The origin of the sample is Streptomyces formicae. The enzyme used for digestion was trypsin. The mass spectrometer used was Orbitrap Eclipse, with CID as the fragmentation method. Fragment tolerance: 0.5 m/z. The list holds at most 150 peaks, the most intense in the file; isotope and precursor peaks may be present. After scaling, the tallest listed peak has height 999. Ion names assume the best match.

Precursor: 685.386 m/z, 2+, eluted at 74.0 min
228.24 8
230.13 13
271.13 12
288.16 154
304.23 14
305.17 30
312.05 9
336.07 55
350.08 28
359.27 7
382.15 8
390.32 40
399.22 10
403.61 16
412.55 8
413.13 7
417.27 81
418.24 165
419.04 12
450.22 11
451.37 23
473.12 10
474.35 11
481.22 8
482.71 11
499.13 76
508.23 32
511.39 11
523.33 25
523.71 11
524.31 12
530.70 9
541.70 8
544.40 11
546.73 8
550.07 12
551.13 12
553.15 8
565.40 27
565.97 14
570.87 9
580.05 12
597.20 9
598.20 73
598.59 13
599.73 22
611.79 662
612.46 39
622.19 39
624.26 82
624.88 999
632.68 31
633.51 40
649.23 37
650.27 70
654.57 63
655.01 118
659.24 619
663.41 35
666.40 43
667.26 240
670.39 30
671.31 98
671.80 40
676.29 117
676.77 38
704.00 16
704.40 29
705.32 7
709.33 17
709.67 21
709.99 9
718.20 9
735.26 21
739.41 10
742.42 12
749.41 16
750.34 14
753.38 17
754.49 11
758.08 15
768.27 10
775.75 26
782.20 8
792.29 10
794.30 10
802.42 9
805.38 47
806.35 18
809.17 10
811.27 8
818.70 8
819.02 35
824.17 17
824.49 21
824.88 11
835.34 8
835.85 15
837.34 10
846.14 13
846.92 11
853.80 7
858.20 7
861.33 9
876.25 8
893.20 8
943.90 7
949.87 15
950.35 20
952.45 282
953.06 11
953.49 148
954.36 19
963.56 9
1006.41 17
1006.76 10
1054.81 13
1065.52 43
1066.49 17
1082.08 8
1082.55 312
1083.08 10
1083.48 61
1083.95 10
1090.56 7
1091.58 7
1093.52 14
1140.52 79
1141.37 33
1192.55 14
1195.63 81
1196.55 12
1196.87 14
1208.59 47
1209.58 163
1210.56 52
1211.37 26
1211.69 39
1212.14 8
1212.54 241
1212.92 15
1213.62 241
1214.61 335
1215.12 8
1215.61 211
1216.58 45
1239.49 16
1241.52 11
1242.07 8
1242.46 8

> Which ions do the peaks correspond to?
288.16 = y_2; 417.27 = y_3; 704.40 = y_6; 805.38 = y_7; 952.45 = y_8; 418.24 = b_1; 565.40 = b_2; 666.40 = b_3; 824.49 = b_5; 1082.55 = b_7; 1195.63 = b_8; 390.32 = a_1; 676.29 = precursor-H2O++; 705.32 = y_6 isotope; 806.35 = y_7 isotope; 1196.55 = b_8 isotope

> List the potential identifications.
(+304.21)-IFTSAEELR
Match probability: 99%

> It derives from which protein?
Acyl dehydratase (KY5_1562, A0A291Q487), residues 6 to 14.

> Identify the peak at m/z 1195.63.
At m/z 1195.63: b_8, corresponding to the first 8 residues (IFTSAEEL), charge 1+.